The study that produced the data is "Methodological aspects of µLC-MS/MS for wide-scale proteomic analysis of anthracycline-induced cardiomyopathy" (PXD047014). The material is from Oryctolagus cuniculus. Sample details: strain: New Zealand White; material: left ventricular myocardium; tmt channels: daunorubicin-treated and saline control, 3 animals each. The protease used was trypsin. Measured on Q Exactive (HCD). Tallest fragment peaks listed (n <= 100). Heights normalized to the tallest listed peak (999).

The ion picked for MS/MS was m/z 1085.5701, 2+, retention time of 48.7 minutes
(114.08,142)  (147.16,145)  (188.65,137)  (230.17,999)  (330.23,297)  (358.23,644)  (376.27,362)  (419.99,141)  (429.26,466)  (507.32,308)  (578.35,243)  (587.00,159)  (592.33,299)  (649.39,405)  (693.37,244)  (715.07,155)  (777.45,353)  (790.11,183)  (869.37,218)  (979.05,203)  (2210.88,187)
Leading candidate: [TMT6plex]-QAYTGNNSSQIQAAMK[TMT6plex] [near certain]
Chemical formula: C86[13C]8H154N24[15N]2O30S; Bond coverage: 9 of 15; Protein match: Mitochondrial import receptor subunit TOM70 (TOMM70, G1SF32); Protein positions: 448-463
Labelled peaks: 230.17 intact tag, 330.23 a1+, 358.23 b1+, 376.27 y1+, 429.26 b2+, 507.32 y2+, 578.35 y3+, 592.33 b3+, 649.39 y4+, 693.37 b4+, 777.45 y5+